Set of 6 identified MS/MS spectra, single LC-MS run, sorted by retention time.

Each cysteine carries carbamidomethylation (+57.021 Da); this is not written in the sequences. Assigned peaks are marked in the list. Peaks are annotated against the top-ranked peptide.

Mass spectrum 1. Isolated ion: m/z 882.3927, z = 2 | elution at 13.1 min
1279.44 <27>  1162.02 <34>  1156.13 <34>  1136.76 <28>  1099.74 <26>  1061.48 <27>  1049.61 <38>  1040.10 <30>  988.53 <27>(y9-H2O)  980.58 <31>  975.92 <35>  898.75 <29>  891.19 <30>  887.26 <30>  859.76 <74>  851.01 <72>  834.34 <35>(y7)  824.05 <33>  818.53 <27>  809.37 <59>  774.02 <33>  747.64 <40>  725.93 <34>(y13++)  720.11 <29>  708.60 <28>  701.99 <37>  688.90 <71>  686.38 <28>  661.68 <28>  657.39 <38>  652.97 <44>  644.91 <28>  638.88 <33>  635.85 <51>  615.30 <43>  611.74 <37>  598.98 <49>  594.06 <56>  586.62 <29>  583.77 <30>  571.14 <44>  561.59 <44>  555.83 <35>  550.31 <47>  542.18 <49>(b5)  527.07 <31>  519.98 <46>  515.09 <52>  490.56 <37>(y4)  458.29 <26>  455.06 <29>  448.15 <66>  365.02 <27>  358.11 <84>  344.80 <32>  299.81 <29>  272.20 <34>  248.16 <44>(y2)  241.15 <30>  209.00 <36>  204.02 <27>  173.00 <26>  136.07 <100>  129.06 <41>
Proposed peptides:
1. EPSPMESTANETNQTK (prob. 90%)
Residues whose order the peaks leave open: E1-S3, P4-M5, E6-A9, N10-T12, N13-Q14, T15-K16

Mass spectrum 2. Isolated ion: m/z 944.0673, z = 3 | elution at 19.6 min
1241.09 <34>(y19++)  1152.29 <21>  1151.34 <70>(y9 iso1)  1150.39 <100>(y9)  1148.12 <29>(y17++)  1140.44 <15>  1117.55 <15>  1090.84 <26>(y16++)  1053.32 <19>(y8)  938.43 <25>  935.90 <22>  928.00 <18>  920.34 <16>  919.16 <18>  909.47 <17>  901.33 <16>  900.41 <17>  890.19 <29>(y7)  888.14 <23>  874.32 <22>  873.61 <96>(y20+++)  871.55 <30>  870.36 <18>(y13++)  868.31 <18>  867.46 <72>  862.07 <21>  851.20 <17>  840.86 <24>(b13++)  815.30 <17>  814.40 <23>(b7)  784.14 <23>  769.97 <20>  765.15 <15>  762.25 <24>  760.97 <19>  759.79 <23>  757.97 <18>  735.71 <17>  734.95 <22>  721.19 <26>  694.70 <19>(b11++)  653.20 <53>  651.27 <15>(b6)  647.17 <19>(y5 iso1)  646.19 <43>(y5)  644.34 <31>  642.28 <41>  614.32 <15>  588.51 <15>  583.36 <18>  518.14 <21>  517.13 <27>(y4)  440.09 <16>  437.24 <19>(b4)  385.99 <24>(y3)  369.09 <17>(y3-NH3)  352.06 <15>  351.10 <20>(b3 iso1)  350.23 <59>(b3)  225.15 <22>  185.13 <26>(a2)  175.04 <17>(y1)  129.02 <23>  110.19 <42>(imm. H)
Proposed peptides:
1. IVHSVDYYNHCEYPYEDEMPNR (prob. 99%)
Residues whose order the peaks leave open: I1-V2, Y8-N9, H10-C11, E12-Y13, E16-D17, P20-N21

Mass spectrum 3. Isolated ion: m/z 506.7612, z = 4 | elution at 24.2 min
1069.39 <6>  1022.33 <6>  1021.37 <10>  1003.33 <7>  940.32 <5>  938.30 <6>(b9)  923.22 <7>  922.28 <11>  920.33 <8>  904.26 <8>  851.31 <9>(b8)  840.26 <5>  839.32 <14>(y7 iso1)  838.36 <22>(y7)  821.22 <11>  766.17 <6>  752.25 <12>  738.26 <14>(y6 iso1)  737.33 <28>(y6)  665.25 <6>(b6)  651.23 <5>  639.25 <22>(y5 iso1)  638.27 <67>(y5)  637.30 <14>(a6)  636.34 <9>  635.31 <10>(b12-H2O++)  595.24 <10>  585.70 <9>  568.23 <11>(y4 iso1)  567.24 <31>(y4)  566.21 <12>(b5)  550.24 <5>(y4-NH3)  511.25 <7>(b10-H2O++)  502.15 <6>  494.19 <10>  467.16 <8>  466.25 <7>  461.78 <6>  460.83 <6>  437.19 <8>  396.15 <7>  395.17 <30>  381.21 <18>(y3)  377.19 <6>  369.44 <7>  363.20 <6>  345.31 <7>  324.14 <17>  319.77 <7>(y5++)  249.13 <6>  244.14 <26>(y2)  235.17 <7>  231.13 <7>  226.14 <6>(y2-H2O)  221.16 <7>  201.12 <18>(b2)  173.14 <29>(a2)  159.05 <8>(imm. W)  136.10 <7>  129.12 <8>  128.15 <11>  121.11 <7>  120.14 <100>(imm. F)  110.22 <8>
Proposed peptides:
1. VTDIHVDASTFTVAWHPK (prob. 99%)
Organism: Drosophila melanogaster | Residues whose order the peaks leave open: V1-T2, D3-H5, D7-A8, T10-F11, P17-K18

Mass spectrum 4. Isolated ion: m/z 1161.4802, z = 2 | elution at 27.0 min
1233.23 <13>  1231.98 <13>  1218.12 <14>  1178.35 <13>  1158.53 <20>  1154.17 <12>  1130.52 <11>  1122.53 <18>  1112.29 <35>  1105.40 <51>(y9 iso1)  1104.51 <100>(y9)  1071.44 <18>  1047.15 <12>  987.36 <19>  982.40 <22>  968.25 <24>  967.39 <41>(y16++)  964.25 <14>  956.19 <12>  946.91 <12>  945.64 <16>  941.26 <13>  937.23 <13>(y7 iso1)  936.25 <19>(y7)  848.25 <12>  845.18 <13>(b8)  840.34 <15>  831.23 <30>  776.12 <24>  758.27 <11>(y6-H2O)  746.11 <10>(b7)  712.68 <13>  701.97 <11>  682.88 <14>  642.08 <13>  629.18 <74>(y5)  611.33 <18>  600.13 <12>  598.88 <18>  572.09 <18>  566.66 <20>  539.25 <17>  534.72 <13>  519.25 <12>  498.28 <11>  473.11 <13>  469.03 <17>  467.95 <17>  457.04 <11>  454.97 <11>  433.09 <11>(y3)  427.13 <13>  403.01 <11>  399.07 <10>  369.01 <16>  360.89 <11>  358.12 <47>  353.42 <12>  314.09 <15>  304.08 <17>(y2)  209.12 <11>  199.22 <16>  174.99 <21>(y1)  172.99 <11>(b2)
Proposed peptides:
1. DGDTPMEVDEEPACFPVEER (prob. 99%)
Organism: Drosophila melanogaster | Residues whose order the peaks leave open: D1-G2, D3-T4, P5-E7, D9-E11, P12-A13, C14-F15, P16-V17

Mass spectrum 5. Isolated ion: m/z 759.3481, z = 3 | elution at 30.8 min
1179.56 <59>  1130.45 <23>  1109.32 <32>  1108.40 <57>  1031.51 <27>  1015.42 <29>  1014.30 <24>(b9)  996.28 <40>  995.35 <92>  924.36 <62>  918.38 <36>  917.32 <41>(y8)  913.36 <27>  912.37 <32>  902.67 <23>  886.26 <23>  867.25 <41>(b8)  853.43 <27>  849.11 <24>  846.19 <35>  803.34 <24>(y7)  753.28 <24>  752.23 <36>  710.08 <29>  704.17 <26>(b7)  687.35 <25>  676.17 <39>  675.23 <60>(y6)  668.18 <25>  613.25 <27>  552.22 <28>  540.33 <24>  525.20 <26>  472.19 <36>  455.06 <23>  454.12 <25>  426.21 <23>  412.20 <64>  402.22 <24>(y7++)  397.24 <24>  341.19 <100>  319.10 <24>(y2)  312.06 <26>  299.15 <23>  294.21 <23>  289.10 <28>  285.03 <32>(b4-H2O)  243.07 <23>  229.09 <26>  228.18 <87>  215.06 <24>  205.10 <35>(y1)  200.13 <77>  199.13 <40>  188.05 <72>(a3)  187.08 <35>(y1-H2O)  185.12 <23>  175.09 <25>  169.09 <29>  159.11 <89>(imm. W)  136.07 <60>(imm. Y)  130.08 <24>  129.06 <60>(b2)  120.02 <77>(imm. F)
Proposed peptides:
1. GASSCQIYFMTLNKPGMANW (prob. 90%)
Residues whose order the peaks leave open: G1-A2, S3-I7, M10-L12, P15-A18

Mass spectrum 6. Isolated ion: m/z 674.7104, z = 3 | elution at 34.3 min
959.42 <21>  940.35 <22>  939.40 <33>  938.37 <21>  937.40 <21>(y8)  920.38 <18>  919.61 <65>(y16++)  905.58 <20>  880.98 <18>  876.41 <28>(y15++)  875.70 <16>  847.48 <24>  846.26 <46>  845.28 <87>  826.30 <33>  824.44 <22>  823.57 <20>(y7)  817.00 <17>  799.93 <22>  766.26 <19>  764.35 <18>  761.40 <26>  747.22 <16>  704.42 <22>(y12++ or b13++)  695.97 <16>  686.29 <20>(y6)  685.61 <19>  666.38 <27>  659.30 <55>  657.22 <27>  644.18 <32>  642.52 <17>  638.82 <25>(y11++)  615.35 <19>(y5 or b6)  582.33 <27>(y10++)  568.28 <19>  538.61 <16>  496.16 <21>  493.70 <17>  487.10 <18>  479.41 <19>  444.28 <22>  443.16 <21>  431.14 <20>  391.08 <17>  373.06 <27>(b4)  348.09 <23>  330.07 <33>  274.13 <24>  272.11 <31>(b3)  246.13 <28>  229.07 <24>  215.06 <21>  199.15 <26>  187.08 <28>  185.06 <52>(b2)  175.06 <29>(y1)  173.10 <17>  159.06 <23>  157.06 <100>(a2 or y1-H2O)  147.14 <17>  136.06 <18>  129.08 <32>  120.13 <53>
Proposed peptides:
1. AISTEIMLLLNHAVNINR (prob. 99%)
Organism: Drosophila melanogaster | Residues whose order the peaks leave open: A1-I2, E5-M7, A13-N17

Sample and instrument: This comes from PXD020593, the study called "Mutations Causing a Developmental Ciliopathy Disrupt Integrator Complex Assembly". The study's record names Drosophila melanogaster and Homo sapiens. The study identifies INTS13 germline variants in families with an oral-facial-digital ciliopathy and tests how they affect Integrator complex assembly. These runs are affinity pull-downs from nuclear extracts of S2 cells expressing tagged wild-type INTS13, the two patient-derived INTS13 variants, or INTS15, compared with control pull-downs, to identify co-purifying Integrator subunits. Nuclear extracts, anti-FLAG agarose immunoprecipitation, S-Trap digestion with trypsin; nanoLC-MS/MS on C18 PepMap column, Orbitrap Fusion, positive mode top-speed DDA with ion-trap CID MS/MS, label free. Sample conditions: strain: S2. Digestion of the proteins employed trypsin. Measurements were performed with Orbitrap Fusion as the instrument. MS2 resolution: low (0.5 m/z tolerance).